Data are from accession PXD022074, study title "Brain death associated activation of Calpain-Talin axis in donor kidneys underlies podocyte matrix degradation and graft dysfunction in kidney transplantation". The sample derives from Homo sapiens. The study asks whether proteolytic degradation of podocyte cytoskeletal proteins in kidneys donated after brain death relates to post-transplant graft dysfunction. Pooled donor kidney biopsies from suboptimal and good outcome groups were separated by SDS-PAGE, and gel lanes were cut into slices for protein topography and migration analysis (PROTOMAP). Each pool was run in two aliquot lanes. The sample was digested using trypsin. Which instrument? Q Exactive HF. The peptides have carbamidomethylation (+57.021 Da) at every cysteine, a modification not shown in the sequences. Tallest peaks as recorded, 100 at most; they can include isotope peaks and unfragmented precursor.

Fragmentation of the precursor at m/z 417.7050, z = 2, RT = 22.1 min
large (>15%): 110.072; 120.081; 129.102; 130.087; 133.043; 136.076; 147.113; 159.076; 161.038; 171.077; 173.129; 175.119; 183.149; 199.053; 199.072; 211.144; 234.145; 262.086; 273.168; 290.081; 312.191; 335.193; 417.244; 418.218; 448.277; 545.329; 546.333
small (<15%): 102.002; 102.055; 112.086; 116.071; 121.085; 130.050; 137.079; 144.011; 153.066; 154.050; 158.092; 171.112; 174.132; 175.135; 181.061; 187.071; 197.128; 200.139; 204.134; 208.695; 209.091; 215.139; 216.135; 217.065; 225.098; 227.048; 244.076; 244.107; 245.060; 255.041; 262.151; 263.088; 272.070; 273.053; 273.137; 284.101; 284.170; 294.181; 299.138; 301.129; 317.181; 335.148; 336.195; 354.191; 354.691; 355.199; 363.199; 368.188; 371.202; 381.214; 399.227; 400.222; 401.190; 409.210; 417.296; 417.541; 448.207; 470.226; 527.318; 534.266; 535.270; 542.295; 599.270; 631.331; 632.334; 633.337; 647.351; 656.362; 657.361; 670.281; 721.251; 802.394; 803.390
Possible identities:
1. CEPITSK - 99%
Modified residues: only the fixed ones; Formula: C34H59N9O13S; Calculated mass: 833.3953 Da; Share of listed intensity explained: 50%; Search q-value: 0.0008; Organism: Homo sapiens; Neutral mass: 833.395 Da; Order taken from the database: C1-E2
Fragment annotation:
| m/z | ion |
|---|---|
| 102.055 | imm(E) |
| 129.102 | y(1)-H2O |
| 130.087 | y(1)-NH3 |
| 133.043 | a(1) |
| 147.113 | y(1) |
| 183.149 | int. PI-CO |
| 197.128 | int. IT-H2O |
| 211.144 | int. PI |
| 215.139 | int. IT |
| 216.135 | y(2)-H2O |
| 234.145 | y(2) |
| 262.086 | a(2) |
| 263.088 | a(2) isotope |
| 272.070 | b(2)-H2O |
| 273.168 | y(5)++ |
| 290.081 | b(2) |
| 294.181 | int. PIT-H2O |
| 312.191 | int. PIT |
| 317.181 | y(3)-H2O |
| 335.193 | y(3) |
| 336.195 | y(3) isotope |
| 399.227 | int. PITS |
| 448.277 | y(4) |
| 527.318 | y(5)-H2O |
| 545.329 | y(5) |
| 546.333 | y(5) isotope |
| 656.362 | y(6)-H2O |
| 657.361 | y(6)-H2O isotope |
| 670.281 | b(6)-H2O |